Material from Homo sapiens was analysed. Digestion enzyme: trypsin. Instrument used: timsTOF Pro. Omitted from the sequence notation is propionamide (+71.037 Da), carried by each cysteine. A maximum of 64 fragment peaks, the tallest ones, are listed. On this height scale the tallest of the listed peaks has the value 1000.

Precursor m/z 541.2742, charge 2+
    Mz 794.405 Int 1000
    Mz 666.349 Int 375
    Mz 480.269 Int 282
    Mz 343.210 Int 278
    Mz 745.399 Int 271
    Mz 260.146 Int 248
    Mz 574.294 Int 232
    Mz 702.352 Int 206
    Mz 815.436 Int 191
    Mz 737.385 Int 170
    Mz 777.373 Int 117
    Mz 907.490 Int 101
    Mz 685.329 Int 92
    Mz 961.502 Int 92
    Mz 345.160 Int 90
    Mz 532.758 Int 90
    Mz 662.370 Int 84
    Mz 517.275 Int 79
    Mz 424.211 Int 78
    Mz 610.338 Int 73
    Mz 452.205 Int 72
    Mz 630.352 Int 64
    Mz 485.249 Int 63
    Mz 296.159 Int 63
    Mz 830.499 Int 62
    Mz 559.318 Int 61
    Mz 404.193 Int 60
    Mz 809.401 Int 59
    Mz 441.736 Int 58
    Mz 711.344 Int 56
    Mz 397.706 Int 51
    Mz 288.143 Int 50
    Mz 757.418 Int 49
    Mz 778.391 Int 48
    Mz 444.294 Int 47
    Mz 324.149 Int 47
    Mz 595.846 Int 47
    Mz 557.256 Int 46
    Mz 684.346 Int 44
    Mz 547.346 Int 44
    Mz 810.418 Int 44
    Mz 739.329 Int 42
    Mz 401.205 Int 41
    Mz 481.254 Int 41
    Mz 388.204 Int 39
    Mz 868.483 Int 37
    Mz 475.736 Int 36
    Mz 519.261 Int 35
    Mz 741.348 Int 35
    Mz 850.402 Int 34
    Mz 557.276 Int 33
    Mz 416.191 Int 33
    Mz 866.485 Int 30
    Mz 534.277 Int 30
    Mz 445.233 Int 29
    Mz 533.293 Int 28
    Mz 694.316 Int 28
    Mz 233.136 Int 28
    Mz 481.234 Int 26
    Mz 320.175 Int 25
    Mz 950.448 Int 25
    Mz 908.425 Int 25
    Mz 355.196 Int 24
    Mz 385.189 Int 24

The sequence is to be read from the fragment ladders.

Charge 2+ and m/z 541.2742 put the neutral mass of the precursor at 1080.534 Da.

y series, C-terminal residue first, counted from water plus a proton (19.018):
y ion 343.210: +324.192 = an open gap
y ion 480.269: +137.059 = H
y ion 666.349: +186.080 = W
y ion 737.385: +71.036 = A
y ion 794.405: +57.020 = G
y ion 907.490: +113.085 = L/I
Interval from the last y ion to the full peptide (MH+): 174.05 = C(+71.04)

The b-ion series, read from the N-terminus, with a start of 1.007 (one proton):
b2 288.143: +287.136 = tentatively C(+71.04) + L/I, or M + R, or T + W, order unknown
b3 345.160: +57.017 = G
b4 416.191: +71.031 = A
b6 739.329: +323.138 = tentatively H + W, order unknown
MH+ minus water minus the last b ion: 324.20 = an open gap

Sequence with mass gaps: CLGAWH{324.192}. Mass does not tell L from I, so L stands for either.

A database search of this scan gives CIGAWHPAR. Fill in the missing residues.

PAR weighs 324.191, for the gap of 324.192.
Total: 1080.529 Da calculated, 1080.534 Da from the precursor.

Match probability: 99%
Explained peaks:
y7 794.405
y5 666.349
y4 480.269
y3 343.210
a2 260.146
y6 737.385
y7-17 777.373
y8 907.490
b3 345.160
precursor-17(2+) 532.758
internal GAWH 452.205
a6 711.344
y7(2+) 397.706
b2 288.143
b6 739.329
a4 388.204
b4 416.191